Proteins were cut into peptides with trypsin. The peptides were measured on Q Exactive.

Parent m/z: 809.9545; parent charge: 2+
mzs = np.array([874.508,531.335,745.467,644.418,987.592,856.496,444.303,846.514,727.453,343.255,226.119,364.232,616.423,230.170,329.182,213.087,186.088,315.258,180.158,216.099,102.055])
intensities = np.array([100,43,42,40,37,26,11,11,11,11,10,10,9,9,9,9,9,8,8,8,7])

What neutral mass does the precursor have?
Neutral mass: 1617.894 Da; formula: (m/z − 1.00728) × 2.

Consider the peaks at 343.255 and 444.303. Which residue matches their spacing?
The separation is 101.048, consistent with threonine (T) at residue mass 101.048.

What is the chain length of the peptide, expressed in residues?
Length: 13 residues.

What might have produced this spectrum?
#1 (tmt)-ITSITELVDANTL | 0.99

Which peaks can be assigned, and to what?
874.508 (b6), 531.335 (b3), 745.467 (b5), 644.418 (b4), 987.592 (b7), 856.496 (b6-H2O), 444.303 (b2), 846.514 (a6), 727.453 (b5-H2O), 343.255 (b1), 616.423 (a4), 230.170 (tag ion), 329.182 (y3-H2O), 186.088 (internal AN), 315.258 (a1), 216.099 (internal NT), 102.055 (immonium E)